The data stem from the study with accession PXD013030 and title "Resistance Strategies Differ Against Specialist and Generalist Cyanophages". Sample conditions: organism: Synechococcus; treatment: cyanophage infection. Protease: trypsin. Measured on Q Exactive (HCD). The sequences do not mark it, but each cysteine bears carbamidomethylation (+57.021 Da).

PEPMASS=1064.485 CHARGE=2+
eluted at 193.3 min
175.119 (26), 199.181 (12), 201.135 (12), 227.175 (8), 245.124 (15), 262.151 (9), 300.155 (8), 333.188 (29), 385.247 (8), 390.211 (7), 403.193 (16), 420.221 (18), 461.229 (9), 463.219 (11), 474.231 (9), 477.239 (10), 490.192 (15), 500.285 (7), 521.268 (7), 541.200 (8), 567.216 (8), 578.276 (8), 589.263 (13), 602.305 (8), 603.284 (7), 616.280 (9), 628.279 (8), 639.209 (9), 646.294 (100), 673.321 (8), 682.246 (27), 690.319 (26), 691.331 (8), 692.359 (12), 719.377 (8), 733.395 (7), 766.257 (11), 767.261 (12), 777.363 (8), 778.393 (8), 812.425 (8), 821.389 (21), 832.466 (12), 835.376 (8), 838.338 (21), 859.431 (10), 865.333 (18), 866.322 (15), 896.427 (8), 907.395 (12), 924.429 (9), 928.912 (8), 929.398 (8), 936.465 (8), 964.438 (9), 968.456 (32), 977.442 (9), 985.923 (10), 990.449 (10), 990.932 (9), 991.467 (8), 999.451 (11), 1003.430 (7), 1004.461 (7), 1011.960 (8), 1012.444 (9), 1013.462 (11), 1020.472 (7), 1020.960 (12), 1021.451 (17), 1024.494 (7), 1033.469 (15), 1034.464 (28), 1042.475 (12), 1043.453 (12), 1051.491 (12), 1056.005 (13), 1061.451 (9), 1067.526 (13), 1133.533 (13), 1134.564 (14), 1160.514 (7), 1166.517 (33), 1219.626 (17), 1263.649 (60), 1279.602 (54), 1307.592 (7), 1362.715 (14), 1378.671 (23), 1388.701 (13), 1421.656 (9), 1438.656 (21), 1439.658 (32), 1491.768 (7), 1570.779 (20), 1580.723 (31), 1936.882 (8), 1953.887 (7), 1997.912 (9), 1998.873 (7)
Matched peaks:
- 175.119: y1 +R
- 262.151: y2 +S
- 333.188: y3 +A
- 420.221: y4 +S
- 521.268: y5 +T
- 821.389: y8 +GGW
- 968.456: y9 +F
- 1067.526: y10 +V
- 1263.649: y12 +PV
- 1362.715: y13 +V
- 227.175: b2 +LI
- 766.257: b6
- 865.333: b7 +V
- 1061.451: b9 +PV
- 1160.514: b10 +V
- 1307.592: b11 +F
- 245.124: y2-NH3
- 403.193: y4-NH3
- 690.319: y6-NH3
- 199.181: a2
- 500.285: int(PVVFG)
Match: LIDQDQVPVVFGGWTSASR plus an iron(III) ion in place of three protons (+52.911 Da), site not determined
Posterior probability: 90%
Neutral mass: 2126.955 Da